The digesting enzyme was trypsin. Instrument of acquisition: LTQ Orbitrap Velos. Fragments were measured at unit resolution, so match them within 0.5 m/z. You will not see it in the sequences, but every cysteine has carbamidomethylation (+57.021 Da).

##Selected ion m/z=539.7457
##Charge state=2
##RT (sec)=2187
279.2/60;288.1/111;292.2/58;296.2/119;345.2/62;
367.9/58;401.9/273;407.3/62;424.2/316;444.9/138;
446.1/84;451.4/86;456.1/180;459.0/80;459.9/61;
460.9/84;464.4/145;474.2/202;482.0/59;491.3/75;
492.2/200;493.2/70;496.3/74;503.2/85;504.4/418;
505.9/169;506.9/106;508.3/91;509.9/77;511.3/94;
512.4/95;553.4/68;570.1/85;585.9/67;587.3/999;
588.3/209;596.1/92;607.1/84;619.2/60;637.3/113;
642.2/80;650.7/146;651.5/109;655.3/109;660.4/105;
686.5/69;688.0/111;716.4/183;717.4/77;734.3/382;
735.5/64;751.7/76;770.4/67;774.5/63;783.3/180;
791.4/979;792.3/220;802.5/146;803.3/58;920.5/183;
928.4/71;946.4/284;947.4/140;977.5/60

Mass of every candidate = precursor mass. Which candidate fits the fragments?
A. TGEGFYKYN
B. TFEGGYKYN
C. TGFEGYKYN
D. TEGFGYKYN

Answer: A

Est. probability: 99%
Explained peaks: b3 = 288.1, y2 = 296.2, b4 = 345.2, y5++ = 367.9, y3 = 424.2, y7++ = 460.9, b5-H2O = 474.2, b5 = 492.2, b5 isotope = 493.2, y4 = 587.3, y4 isotope = 588.3, b6-H2O = 637.3, b6 = 655.3, y5 = 734.3, y5 isotope = 735.5, b7 = 783.3, y6 = 791.4, y6 isotope = 792.3, y7 = 920.5, b8-H2O = 928.4, b8 = 946.4, b8 isotope = 947.4, y8 = 977.5